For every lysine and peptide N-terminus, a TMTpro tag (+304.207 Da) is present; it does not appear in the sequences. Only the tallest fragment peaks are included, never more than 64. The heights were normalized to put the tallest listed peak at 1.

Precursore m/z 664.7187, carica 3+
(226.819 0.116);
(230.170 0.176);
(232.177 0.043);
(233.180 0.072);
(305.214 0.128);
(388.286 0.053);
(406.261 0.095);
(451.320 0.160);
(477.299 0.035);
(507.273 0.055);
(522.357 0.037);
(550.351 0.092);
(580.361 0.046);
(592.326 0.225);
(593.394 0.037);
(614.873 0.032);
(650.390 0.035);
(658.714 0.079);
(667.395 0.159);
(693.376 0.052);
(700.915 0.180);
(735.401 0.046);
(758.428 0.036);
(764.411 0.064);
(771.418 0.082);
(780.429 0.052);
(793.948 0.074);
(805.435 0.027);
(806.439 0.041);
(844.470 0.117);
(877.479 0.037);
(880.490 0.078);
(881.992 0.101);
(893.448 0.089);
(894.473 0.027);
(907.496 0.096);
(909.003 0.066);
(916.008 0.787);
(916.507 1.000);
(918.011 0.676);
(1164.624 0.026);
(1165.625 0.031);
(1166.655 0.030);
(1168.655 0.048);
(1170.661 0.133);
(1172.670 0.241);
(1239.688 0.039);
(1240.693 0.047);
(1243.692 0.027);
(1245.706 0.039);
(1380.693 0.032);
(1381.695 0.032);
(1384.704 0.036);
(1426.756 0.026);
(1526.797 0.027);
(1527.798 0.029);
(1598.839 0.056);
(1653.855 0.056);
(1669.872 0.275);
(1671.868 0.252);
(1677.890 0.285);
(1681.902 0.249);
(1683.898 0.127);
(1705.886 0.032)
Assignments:
305.214,cleaved tag
406.261,b(1)+
451.320,y(1)+
477.299,b(2)+
550.351,y(4)++
580.361,y(2)+
592.326,b(3)+
614.873,y(5)++
650.390,y(6)++
658.714,precursor-H2O+++
667.395,y(3)+
693.376,b(4)+
700.915,y(7)++
758.428,y(8)++
764.411,b(5)+
771.418,b(9)++
793.948,y(9)++
893.448,b(6)+
Top candidate: TADTAEKSEK
Estimated confidence: 0.99
Modifications: only the fixed ones; Chemical formula: C67[13C]21H149N15[15N]6O29; Theoretical neutral mass: 1991.1357 Da; Explained intensity: 22%; Bonds covered: 9 of 9; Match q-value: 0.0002; Organism: Bdellovibrio bacteriovorus; Residues the ladder does not order: none

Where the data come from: Organism: Bdellovibrio bacteriovorus HD100. Experimental condition: strain: HD100 and K-12 MG1655; material: cell pellet; genotype: wild type; medium: Ca/HEPES buffer. Proteins were cut into peptides with trypsin. For these measurements the instrument was Orbitrap Fusion Lumos.